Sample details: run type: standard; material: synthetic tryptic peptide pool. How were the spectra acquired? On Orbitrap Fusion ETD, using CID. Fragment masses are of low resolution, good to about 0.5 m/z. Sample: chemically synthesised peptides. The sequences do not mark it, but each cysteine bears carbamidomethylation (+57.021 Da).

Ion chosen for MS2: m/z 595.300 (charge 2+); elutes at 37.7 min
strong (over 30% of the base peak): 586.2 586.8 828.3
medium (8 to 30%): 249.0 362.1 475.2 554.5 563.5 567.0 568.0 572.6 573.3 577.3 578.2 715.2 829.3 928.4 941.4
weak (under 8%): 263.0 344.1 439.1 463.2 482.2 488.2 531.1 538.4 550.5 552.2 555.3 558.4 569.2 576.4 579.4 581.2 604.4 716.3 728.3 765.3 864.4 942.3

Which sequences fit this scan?
M(ox)TILFETYR
ID confidence: firm

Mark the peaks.
| m/z | ion |
|---|---|
| 586.2 | precursor-H2O++ |
| 828.3 | y6 |
| 715.2 | y5 |
| 362.1 | b3 |
| 941.4 | y7 |
| 249.0 | b2 |
| 475.2 | b4 |
| 439.1 | y3 |
| 716.3 | y5 iso1 |
| 942.3 | y7 iso1 |
| 344.1 | b3-H2O |
| 604.4 | b5-H2O |

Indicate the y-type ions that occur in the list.
y3, y5, y6 and y7.

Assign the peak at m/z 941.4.
m/z 941.4 is due to y7, that is, the last 7 residues (ILFETYR), charge 1+.

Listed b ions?
b2, b3 and b4.